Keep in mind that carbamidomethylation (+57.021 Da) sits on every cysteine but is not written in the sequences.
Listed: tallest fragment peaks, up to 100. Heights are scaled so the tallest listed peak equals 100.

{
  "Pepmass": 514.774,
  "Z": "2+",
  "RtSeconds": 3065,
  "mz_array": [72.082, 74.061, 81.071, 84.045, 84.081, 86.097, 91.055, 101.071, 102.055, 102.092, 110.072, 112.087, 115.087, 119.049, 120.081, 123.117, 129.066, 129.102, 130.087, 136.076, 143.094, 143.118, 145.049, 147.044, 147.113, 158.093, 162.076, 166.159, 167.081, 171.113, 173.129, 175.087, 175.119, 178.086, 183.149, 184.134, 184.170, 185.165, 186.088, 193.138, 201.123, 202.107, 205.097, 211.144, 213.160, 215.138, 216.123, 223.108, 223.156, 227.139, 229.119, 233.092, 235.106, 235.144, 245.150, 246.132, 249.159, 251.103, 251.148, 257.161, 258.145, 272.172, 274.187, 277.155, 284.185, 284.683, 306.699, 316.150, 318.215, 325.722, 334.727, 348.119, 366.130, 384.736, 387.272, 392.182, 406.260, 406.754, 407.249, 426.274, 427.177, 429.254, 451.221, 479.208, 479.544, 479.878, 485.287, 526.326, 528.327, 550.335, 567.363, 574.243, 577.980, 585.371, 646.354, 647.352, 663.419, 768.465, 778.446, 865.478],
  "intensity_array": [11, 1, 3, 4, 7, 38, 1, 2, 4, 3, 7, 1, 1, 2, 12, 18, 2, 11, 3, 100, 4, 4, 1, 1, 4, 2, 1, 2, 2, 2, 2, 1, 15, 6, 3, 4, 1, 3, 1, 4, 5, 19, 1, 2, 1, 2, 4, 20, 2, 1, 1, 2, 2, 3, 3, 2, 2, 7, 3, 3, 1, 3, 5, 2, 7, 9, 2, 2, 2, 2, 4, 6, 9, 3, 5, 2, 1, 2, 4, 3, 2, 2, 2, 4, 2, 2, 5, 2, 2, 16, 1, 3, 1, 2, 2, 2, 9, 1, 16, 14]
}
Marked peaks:
y1 175.119
y2 274.187
y3 387.272
y4 550.335
y5 663.419
y6 778.446
y7 865.478
b2 251.103
b3 366.130
y1-NH3 158.093
y2-NH3 257.161
b2-H2O 233.092
b3-H2O 348.119
a2 223.108
int IV-CO 185.165
int DI-CO 201.123
int IV 213.160
int DI 229.119
int IY-CO 249.159
int IY 277.155
int SDI 316.150
int DIY 392.182
immonium V 72.082
immonium L/I 86.097
immonium R-NH3 112.087
immonium Y 136.076
Peptide call: YSDIYIVR - 0.99
Modifications: none
Molecular formula: C48H73N11O14
Theoretical neutral mass: 1027.5338 Da
Share of listed intensity explained: 55%
Cleavages seen: 7 of 7
Species: Ectocarpus siliculosus

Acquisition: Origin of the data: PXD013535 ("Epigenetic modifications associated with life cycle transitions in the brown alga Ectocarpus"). Sample: Ectocarpus siliculosus. Sample details: strain: Ec32; material: histones from isolated nuclei; extract: acid-extracted histones, SDS-PAGE gel band, protease digest. Cleaved with trypsin. The spectra come from Q Exactive HF-X, and fragmentation was by HCD.